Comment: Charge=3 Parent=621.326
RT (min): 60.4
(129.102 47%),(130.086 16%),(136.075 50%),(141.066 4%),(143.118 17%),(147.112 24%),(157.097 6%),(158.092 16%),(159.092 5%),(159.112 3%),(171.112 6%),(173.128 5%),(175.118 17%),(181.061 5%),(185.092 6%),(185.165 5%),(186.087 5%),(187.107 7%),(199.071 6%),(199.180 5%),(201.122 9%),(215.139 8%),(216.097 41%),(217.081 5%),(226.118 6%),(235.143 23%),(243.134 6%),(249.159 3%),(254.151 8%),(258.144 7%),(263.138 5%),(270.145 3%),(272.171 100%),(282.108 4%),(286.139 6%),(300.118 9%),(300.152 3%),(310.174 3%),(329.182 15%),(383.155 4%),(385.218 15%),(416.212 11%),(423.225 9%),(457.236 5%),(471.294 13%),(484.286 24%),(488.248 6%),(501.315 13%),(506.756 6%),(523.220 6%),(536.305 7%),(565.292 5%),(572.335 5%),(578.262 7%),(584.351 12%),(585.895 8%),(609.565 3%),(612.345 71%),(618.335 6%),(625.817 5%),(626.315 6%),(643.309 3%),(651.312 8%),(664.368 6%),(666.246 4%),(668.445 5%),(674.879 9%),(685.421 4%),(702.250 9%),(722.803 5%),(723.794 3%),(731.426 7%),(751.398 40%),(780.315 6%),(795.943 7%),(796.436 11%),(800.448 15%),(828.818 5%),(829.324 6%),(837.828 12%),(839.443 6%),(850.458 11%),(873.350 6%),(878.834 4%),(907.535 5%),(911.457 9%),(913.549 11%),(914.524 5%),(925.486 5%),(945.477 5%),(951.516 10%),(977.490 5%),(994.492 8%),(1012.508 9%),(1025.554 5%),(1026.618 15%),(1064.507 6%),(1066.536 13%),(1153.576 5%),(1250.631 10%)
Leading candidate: RVEVQPSDTVSQLFEK (very strong)
Modified residues: none | Chemical formula: C81H132N22O28 | Theoretical neutral mass: 1860.9581 Da | Intensity explained: 39% | Backbone bonds with an ion: 12 of 15 | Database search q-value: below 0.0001 | Order taken from the database: R1-E3, F14-E15
Fragment annotation:
y1-H2O	129.102
y1-NH3	130.086
y1	147.112
y2-H2O	258.144
int. PSD-H2O	282.108
int. PSD	300.118
int. SQL	329.182
b3	385.218
int. TVSQ	416.212
y3	423.225
b4	484.286
b9++	506.756
y4	536.305
a5	584.351
b5	612.345
y11++	625.817
y11++ isotope	626.315
y5	664.368
y6	751.398
b7	796.436
y7	850.458
b8	911.457
y8	951.516
b9-H2O	994.492
b9	1012.508
y9	1066.536
y10	1153.576
y11	1250.631

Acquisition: Organism: Nasonia vitripennis. Peptides were produced with trypsin as the protease. The mass spectrometer used for acquisition was Q Exactive HF.